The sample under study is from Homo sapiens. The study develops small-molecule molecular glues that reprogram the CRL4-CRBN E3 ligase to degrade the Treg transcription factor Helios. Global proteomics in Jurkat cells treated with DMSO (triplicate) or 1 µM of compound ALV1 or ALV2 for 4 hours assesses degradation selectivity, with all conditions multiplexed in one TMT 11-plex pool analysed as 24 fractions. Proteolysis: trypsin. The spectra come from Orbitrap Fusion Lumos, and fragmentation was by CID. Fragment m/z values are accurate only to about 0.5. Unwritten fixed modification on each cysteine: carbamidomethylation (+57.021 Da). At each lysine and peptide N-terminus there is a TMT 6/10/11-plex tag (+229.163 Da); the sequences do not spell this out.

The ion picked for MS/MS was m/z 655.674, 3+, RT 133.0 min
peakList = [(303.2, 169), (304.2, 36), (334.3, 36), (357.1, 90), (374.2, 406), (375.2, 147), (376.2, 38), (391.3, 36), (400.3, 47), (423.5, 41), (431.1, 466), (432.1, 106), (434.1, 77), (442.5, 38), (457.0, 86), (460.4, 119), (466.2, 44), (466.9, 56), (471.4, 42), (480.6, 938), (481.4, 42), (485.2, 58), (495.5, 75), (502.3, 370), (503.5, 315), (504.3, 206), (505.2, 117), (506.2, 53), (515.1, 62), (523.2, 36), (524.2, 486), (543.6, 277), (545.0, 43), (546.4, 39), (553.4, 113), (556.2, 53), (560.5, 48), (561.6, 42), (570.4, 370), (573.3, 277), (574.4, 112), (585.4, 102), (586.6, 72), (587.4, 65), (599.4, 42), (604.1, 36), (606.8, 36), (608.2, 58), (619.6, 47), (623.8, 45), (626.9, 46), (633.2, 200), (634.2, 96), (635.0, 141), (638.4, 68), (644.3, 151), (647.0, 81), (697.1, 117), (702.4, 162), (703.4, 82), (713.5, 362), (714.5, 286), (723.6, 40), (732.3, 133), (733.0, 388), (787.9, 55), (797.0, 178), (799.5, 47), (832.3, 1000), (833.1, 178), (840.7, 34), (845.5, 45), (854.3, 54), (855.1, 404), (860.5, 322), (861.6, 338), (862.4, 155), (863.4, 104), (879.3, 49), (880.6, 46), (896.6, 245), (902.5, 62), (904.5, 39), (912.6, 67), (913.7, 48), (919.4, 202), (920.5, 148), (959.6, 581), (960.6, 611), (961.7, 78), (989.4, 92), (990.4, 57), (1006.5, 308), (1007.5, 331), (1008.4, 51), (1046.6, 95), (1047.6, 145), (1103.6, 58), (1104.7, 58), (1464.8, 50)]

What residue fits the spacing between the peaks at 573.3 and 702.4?
The interval measures 129.1 and matches glutamate (E), residue mass 129.0.

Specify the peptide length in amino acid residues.
Peptide length = 15 residues.

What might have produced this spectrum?
ELLQFVSGCEAQAQR (confidence 99%)

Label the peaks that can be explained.
303.2 is y2+ | 374.2 is y3+ | 502.3 is y4+ | 573.3 is y5+ | 702.4 is y6+ | 919.4 is y8+ | 460.4 is y8++ | 1006.5 is y9+ | 553.4 is y10++ | 626.9 is y11++ | 585.4 is b3+ | 713.5 is b4+ | 860.5 is b5+ | 959.6 is b6+ | 1046.6 is b7+ | 524.2 is b7++ | 1103.6 is b8+ | 697.1 is b10++ | 732.3 is b11++ | 832.3 is b13++ | 989.4 is y9-NH3+ | 357.1 is y3-NH3+ or b4++ | 375.2 is y3+ iso1 | 574.4 is y5+ iso1 | 703.4 is y6+ iso1 | 920.5 is y8+ iso1 | 990.4 is y9-NH3+ iso1

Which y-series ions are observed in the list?
y2, y3, y4, y5, y6, y8, y9, y10 and y11.

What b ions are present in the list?
b3, b4, b5, b6, b7, b8, b10, b11 and b13.

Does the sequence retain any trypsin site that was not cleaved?
Zero missed sites.